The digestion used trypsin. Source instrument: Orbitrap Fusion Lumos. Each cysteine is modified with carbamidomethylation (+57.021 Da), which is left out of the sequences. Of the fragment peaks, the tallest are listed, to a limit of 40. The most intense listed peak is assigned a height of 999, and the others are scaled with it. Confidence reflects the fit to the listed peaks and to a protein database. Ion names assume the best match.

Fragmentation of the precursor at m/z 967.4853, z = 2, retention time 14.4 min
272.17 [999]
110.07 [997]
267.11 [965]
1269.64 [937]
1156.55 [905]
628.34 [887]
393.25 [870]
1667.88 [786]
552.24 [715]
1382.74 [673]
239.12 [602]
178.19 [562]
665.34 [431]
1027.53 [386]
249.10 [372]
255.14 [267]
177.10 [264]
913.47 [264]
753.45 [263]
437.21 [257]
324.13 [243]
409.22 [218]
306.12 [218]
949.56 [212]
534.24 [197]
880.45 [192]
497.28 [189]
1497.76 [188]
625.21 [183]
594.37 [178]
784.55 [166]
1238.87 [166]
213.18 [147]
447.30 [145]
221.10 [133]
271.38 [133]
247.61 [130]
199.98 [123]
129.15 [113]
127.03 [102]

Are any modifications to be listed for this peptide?
Negative.

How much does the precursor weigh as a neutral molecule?
In daltons, 1932.956, from (m/z − 1.00728) × 2.

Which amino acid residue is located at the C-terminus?
Arginine (R).

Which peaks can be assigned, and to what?
110.07: immonium H
239.12: a2
249.10: b2-18
255.14: y2-17
267.11: b2
272.17: y2
306.12: b3-18
324.13: b3
409.22: a4
437.21: b4
497.28: y4-17
534.24: b5-18
552.24: b5
628.34: y5
665.34: b6
913.47: y8
1027.53: y9
1156.55: y10
1269.64: y11
1382.74: y12
1497.76: y13
1667.88: y15

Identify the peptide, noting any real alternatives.
HEGLDIIENAVDNLEPR
Confidence in the match: 0.99
Could also be: none

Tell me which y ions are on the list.
y2, y5, y8, y9, y10, y11, y12, y13 and y15.

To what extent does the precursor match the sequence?
Theoretical m/z 967.4843; mass error +1.0 ppm.

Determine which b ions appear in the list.
b2, b3, b4, b5 and b6.